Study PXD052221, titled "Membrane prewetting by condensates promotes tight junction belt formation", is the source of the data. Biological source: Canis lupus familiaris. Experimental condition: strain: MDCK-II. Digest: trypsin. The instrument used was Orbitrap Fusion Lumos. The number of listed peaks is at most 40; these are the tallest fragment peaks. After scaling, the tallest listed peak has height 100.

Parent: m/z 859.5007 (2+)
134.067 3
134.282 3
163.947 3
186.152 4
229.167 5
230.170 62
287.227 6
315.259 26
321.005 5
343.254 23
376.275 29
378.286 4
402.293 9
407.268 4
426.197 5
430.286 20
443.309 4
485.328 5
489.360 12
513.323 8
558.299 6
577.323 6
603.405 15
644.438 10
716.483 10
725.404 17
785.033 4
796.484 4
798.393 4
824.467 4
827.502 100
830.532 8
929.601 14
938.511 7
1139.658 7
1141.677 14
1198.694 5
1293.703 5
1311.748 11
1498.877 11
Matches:
1. [TMT6plex]-ISM[Oxidation]PDVNLNLK[TMT6plex]	99%
Modified residues: a TMT 6/10/11-plex tag on the N-terminus, oxidation on M3 and a TMT 6/10/11-plex tag on K11; Chemical formula: C70[13C]8H134N16[15N]2O22S; Monoisotopic mass: 1716.9850 Da; Intensity explained: 79%; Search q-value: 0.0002; Observed mass: 1716.987 Da; Residues whose order the peaks leave open: P4-D5
Peak identities: 230.170 (cleaved tag), 315.259 (a1), 343.254 (b1), 376.275 (y1), 402.293 (a2), 426.197 (int(PDVN)), 430.286 (b2), 489.360 (y2), 513.323 (b3-CH4SO), 577.323 (b3), 603.405 (y3), 716.483 (y4), 725.404 (b5-CH4SO), 824.467 (b6-CH4SO), 827.502 (p-CH4SO++), 830.532 (y5), 929.601 (y6), 938.511 (b7-CH4SO), 1141.677 (y8), 1311.748 (y10-CH4SO)